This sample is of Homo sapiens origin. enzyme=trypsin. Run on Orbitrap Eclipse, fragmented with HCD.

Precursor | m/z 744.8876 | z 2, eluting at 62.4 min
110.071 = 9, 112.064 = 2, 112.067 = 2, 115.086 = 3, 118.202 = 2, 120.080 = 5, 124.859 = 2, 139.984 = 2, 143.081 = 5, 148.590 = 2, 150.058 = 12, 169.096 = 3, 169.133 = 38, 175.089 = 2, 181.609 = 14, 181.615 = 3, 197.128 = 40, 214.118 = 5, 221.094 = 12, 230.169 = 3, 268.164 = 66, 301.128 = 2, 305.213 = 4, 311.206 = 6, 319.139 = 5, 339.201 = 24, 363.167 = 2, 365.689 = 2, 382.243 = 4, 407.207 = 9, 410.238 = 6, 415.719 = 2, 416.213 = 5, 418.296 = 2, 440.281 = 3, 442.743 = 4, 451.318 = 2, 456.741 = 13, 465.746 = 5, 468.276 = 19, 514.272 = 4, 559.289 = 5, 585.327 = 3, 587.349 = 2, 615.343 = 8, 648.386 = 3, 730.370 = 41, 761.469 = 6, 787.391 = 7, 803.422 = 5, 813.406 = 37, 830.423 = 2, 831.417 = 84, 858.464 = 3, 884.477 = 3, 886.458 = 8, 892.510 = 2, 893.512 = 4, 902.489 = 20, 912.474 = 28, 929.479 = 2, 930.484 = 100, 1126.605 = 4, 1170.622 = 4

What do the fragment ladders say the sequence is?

A neutral mass of 1487.761 Da follows from the precursor at m/z 744.8876 with charge 2+.

y ions, from the C-terminus, starting at water plus a proton (19.018):
y1 150.058: +131.040 = M
y2 221.094: +71.036 = A
y4 363.167: +142.073 = maybe A + A
y6 559.289: +196.122 = possibly P + V
MH+ minus the last y ion: 929.48 = an unassigned stretch

b ladder, read from the N-terminal end, beginning with a proton (1.007):
b1 468.276: +467.269 = Y with the terminal +304.21
b2 615.343: +147.067 = F
b3 730.370: +115.027 = D
b4 831.417: +101.047 = T
b5 930.484: +99.067 = V
b7 1126.605: +196.121 = possibly P + V

What the steps support is (tmtpro)-YFDTV[196.121][142.073]AM; they leave the rest open.

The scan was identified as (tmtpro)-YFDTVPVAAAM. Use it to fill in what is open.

196.121 = PV (calculated 196.121)
142.073 = AA (calculated 142.074)
Peptide mass: 1487.765 Da (calculated).

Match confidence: 99%
Peaks accounted for: 115.09 int AA-CO | 120.08 Imm-F | 143.08 int AA | 150.06 y1 | 169.13 int VP-CO | 197.13 int VP | 214.12 int AAA | 221.09 y2 | 268.16 int PVA | 305.21 cleaved tag | 339.20 int PVAA | 363.17 y4 | 410.24 int PVAAA | 440.28 a1 | 468.28 b1 | 559.29 y6 | 587.35 a2 | 615.34 b2 | 730.37 b3 | 803.42 a4 | 813.41 b4-H2O | 831.42 b4 | 902.49 a5 | 912.47 b5-H2O | 930.48 b5 | 1126.61 b7